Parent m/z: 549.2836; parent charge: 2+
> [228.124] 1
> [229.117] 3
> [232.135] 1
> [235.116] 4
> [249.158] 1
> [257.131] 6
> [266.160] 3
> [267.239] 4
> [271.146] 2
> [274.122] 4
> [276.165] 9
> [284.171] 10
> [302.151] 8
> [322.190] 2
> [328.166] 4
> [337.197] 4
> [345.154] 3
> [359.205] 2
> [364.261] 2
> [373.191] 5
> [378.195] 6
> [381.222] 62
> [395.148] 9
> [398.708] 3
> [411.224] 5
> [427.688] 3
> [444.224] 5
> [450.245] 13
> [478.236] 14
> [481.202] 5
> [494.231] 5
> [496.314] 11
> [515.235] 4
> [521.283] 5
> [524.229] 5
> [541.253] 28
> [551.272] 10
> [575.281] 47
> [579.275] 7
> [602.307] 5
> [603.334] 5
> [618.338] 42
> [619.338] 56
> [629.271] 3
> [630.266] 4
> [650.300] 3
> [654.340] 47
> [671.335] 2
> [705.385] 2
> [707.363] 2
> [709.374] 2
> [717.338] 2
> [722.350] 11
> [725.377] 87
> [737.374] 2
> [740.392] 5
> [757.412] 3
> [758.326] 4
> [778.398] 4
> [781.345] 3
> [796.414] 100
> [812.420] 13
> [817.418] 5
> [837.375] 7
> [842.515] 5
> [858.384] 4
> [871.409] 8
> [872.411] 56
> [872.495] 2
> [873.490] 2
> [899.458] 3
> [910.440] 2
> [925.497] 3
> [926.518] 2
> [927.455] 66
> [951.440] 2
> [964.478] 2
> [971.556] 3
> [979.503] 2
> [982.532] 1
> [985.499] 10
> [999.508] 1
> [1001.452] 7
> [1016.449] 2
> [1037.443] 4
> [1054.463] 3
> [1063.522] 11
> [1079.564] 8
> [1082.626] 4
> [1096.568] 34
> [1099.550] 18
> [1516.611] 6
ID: GLMAALC[+57.0215]PHK
Reliability: 0.99
Lower-ranked matches: none found
Chemical formula: C47H80N14O12S2 | Theoretical neutral mass: 1096.5522 Da | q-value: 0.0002 | From protein: Monocyte differentiation antigen CD14 (CD14, P08571) | Position in protein: 211-220 | Protein's organism: Homo sapiens | Order not fixed by the main ion series: G1-L2
Fragment assignments:
| m/z | ion |
|---|---|
| 235.116 | internal PH |
| 266.160 | y2-H2O |
| 274.122 | internal LC[+57.0215] |
| 284.171 | y2 |
| 302.151 | b3 |
| 373.191 | b4 |
| 381.222 | y3 |
| 395.148 | internal C[+57.0215]PH |
| 398.708 | y7^2 |
| 444.224 | b5 |
| 524.229 | y4-NH3 |
| 541.253 | y4 |
| 654.340 | y5 |
| 717.338 | b7 |
| 725.377 | y6 |
| 796.414 | y7 |
| 927.455 | y8 |
| 951.440 | b9 |

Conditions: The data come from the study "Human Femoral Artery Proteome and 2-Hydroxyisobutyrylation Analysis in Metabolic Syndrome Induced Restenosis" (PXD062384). The specimen is from Homo sapiens. Digestion: trypsin. Mass spectrometer: timsTOF Pro. Note that fragments of known charge are reported as if singly charged.